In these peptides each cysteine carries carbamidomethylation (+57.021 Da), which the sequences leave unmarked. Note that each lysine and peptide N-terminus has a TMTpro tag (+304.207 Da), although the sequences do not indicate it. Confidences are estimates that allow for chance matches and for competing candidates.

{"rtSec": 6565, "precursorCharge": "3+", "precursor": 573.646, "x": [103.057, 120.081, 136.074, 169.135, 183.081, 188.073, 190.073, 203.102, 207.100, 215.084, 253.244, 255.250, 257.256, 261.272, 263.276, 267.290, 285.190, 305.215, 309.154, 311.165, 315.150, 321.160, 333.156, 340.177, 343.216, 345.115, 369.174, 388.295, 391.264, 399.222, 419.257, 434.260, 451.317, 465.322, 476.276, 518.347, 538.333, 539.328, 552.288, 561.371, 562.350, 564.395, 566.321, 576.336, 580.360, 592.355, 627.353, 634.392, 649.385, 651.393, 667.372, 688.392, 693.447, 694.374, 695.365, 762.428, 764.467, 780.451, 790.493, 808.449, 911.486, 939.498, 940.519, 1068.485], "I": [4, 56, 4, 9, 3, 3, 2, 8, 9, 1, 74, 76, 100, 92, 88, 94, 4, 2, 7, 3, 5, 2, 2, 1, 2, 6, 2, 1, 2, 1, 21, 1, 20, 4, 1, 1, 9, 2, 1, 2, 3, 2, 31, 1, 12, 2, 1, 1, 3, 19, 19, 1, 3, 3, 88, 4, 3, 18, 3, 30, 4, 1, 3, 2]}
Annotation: immonium F = 120.08, tag ion = 305.22, a1 = 391.26, b1 = 419.26, y1 = 451.32, a2 = 538.33, y2-H2O = 562.35, b2 = 566.32, y2 = 580.36, y3 = 651.39, a3 = 667.37, b3 = 695.37, y4-H2O = 762.43, y4 = 780.45, b4 = 808.45, y5 = 911.49, b5 = 939.50
Sequence: NFELMEAEK (almost certain)
Modified residues: only the fixed ones
Molecular formula: C64[13C]14H125N13[15N]4O23S
Calculated monoisotopic mass: 1717.9206 Da
Backbone bonds with an ion: 8 of 8
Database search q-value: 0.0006

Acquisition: Material from Cricetulus griseus was analysed. Experimental condition: run type: fraction series; strain: CHO-K1 GS; material: cells; extract: tryptic peptides, high pH reversed-phase fraction; fraction: fraction 2. Proteolytic enzyme: trypsin. MS/MS acquired on timsTOF Pro.